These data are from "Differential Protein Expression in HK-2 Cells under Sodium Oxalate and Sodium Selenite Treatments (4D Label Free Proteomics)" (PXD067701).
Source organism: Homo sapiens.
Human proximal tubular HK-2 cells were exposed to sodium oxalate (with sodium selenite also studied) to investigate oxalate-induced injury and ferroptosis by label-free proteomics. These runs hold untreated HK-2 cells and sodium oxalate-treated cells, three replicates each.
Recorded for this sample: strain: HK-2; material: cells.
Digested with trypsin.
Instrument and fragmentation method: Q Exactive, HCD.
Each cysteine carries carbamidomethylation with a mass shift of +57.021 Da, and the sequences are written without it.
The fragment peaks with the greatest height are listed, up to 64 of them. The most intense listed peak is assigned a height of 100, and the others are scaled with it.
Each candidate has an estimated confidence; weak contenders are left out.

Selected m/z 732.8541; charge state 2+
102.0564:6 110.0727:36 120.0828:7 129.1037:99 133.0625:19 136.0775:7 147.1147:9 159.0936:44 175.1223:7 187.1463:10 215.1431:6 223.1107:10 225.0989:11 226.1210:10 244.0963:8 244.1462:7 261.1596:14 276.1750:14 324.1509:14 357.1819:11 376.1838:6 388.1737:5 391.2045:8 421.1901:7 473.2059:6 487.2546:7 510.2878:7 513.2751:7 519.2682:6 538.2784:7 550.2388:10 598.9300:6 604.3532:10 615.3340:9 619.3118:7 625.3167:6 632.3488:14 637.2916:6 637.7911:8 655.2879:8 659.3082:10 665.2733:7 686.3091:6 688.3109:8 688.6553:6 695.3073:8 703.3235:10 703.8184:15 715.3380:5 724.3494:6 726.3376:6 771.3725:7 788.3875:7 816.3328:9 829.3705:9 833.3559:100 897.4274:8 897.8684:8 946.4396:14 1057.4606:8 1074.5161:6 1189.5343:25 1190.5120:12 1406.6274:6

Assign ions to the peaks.
y7: 833.3559
y1-H2O: 129.1037
y10: 1189.5343
b5: 632.3488
y8: 946.4396
b2: 276.1750
y2: 261.1596
DQL internal: 357.1819
y11²⁺: 659.3082
y4: 550.2388
a5: 604.3532
y7-NH3: 816.3328
y1: 147.1147
b3: 391.2045
y9-NH3: 1057.4606
y3: 421.1901
immonium F: 120.0828
y5: 665.2733
immonium E: 102.0564
precursor-NH3²⁺: 724.3494
y9: 1074.5161
b4: 519.2682

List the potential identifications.
FKDQLPADECNK
Assignment confidence: 0.99
Next best: none